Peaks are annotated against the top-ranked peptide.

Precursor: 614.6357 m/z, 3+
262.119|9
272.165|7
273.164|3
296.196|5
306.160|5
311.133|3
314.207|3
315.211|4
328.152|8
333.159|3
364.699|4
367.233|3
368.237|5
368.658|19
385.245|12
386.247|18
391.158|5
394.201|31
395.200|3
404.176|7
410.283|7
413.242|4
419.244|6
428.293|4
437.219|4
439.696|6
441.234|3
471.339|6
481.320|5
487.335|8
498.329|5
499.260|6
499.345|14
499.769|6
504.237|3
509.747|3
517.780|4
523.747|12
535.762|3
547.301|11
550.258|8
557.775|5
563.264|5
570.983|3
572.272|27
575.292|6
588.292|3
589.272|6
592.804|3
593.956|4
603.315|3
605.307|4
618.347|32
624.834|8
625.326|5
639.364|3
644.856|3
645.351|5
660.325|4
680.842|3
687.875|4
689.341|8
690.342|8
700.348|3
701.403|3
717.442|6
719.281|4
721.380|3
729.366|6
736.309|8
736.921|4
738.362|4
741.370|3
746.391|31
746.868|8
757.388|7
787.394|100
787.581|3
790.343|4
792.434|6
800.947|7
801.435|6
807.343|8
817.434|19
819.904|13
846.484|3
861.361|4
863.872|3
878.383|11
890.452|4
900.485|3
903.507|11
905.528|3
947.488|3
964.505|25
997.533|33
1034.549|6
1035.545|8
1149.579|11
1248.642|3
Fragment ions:
  306.160 y2 +MR
  419.244 y3 +L
  547.301 y4 +Q
  618.347 y5 +A
  746.391 y6 +Q
  817.434 y7 +A
  964.505 y8 +F
  1035.545 y9 +A
  262.119 b2 +FN
  333.159 b3 +A
  589.272 b5 +QQ
  736.309 b6 +M(+15.99)
  807.343 b7 +A
  878.383 b8 +A
  729.366 y6-NH3
  947.488 y8-NH3
  719.281 b6-NH3
  861.361 b8-NH3
Interpretation: FNAQQM(+15.99)AAFAQAQLMR - 90%
Modified residues: oxidation on M6
Formula: C79H124N24O23S2
Mass error: +7.6 ppm
Intensity explained: 24%
Bond coverage: 12 of 15
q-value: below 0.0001
Taxon: Myxococcus xanthus
Residues whose order the peaks leave open: F1-N2, M15-R16

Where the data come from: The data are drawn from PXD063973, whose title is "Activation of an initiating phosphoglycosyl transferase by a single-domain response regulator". This one is from Myxococcus xanthus DK 1622. Sample details: strain: DK1622 background; material: cells. Proteolytic enzyme: trypsin. Fragmentation was carried out by HCD, with Orbitrap Exploris 480 as the instrument.